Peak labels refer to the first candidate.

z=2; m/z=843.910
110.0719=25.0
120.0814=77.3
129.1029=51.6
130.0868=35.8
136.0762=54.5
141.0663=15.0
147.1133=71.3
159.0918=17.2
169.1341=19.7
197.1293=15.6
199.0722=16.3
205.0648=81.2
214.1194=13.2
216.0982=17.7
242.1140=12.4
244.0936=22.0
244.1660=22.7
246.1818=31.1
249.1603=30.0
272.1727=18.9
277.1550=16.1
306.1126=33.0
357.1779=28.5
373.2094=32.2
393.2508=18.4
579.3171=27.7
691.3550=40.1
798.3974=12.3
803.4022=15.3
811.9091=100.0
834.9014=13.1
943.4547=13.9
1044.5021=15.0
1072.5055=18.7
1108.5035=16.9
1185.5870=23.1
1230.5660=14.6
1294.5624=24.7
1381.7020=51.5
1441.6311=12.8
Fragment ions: 120.08 = F immonium | 129.10 = y1-18 | 130.09 = y1-17 | 141.07 = b2-64 | 147.11 = y1 | 169.13 = int(PV-28) | 197.13 = int(PV) | 205.06 = b2 | 242.11 = b3-64 | 246.18 = y2 | 306.11 = b3 | 357.18 = int(EAVG) | 393.25 = y3 | 579.32 = y5 | 691.36 = y13(2+) | 811.91 = precursor-64(2+) | 834.90 = precursor-18(2+) | 943.45 = y9 | 1044.50 = b11-64 | 1072.51 = y10 | 1108.50 = b11 | 1185.59 = y11 | 1230.57 = b13-64 | 1294.56 = b13 | 1381.70 = y13 | 1441.63 = b14
Assignment: M[Oxidation]GTPVLEAVGDGEFVK and a sodium ion in place of a proton (+21.982 Da), position not fixed by the fragments
Assignment confidence: probable
From protein: Phosphoenolpyruvate carboxykinase, cytosolic [GTP] (PCK1, P35558)
Location: 176-191
Observed mass: 1685.805 Da

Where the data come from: The sample was taken from Homo sapiens. The proteins were cleaved with trypsin. Recorded with HCD fragmentation (instrument: Q Exactive).